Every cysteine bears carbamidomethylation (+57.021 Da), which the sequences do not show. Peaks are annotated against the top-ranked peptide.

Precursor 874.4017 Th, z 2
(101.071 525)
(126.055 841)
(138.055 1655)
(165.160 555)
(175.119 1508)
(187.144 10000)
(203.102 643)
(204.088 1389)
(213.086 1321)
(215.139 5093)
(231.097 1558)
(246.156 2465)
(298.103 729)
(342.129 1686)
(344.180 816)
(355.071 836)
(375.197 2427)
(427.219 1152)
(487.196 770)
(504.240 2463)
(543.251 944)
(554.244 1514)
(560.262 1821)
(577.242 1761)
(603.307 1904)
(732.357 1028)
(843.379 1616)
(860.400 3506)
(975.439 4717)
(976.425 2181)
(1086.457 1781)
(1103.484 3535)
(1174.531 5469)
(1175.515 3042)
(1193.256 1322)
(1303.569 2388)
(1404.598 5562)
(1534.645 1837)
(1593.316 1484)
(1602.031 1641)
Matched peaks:
101.071 → immonium Q
175.119 → y1
187.144 → a2
203.102 → ET-CO internal
213.086 → ET-H2O internal
215.139 → b2
231.097 → ET internal
246.156 → y2
344.180 → b3
375.197 → y3
427.219 → b4-H2O
504.240 → y4
543.251 → y9-H2O^2
603.307 → y5
732.357 → y6
843.379 → y7-NH3
860.400 → y7
975.439 → y8
1086.457 → y9-NH3
1103.484 → y9
1174.531 → y10
1303.569 → y11
Top candidate: TIETEAQDQEVEEAR - 0.99
Modified residues: none; Formula: C70H114N20O32; Precursor error: -1.1 ppm; Bonds covered: 13 of 14; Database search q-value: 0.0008; Protein's organism: Mus musculus

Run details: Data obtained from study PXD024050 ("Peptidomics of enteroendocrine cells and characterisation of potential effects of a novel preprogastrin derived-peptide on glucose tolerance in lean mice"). Sample species: Mus musculus. Peptidomics of mouse enteroendocrine cells (FACS-purified NeuroD1/YFP-positive cells), gastrointestinal tissue and primary intestinal culture supernatants to identify novel gut-derived peptides. Designs include regional comparison along the gut, basal versus forskolin/IBMX/glucose-stimulated secretion, and lean versus high fat diet-fed mice. Selected candidate peptides were then tested in vivo for effects on glucose tolerance. A protease was not used on the sample before the peptides were measured. MS used: Q Exactive.